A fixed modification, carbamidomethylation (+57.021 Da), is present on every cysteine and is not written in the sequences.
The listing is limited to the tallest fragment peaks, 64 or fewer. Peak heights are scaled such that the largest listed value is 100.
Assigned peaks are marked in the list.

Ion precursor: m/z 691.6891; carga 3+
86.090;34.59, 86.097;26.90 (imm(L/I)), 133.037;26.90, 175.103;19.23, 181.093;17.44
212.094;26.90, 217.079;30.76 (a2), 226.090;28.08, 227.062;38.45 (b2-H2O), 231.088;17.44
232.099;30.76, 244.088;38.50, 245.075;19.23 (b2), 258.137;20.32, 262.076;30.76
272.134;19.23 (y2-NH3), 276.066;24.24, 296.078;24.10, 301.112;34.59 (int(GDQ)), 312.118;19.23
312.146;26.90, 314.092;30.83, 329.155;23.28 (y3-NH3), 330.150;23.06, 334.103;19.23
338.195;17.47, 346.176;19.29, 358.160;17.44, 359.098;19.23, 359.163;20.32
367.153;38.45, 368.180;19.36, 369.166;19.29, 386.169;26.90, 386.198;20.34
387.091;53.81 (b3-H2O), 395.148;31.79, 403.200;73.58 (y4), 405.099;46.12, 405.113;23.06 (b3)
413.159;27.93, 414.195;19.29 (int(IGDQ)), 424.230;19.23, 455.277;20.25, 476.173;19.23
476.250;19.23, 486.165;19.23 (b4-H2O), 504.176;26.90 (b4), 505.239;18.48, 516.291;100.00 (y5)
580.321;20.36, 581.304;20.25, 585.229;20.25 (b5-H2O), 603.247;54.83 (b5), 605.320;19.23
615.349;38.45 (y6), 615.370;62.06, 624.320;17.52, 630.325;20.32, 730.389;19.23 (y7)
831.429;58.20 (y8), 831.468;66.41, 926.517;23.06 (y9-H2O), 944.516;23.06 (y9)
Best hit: EDCVVIGDQLLTDVLGGNR, 0.99
Calculated monoisotopic mass: 2072.0208 Da
Bonds covered: 10 of 18
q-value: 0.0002
Protein match: Probable phosphatase YqeG (yqeG, P54452)
Protein's organism: Bacillus subtilis
Neutral mass: 2072.045 Da
Order taken from the database: E1-D2, I6-L10, G16-R19

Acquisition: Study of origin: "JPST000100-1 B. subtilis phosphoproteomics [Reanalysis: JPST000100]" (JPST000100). Species of origin: Bacillus subtilis. Sample details: extract: phosphopeptide enrichment. Protein cleavage by trypsin. Measurements were performed with TripleTOF 5600 as the instrument.